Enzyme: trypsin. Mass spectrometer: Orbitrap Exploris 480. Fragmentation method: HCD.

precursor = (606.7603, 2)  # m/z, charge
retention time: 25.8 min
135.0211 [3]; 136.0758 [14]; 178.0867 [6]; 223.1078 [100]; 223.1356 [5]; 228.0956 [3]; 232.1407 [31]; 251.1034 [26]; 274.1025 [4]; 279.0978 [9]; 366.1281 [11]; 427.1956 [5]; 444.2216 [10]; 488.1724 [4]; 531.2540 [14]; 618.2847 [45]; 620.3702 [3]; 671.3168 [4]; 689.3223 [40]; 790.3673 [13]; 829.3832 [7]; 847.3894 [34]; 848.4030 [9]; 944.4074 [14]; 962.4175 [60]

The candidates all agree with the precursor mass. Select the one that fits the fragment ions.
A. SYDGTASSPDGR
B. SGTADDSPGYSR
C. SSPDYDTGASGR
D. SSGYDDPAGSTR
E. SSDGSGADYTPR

Answer: A
Count the b and y ions that match: 10 for A, 0 for B, 1 for C, 0 for D and 0 for E.

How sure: very strong
Ions assigned: immonium Y at 136.0758, a2 at 223.1078, y2 at 232.1407, b2 at 251.1034, int. DGT at 274.1025, int. YD at 279.0978, b3 at 366.1281, y4-NH3 at 427.1956, y4 at 444.2216, y5 at 531.2540, y6 at 618.2847, y7-H2O at 671.3168, y7 at 689.3223, y8 at 790.3673, y9-H2O at 829.3832, y9 at 847.3894, y10-H2O at 944.4074, y10 at 962.4175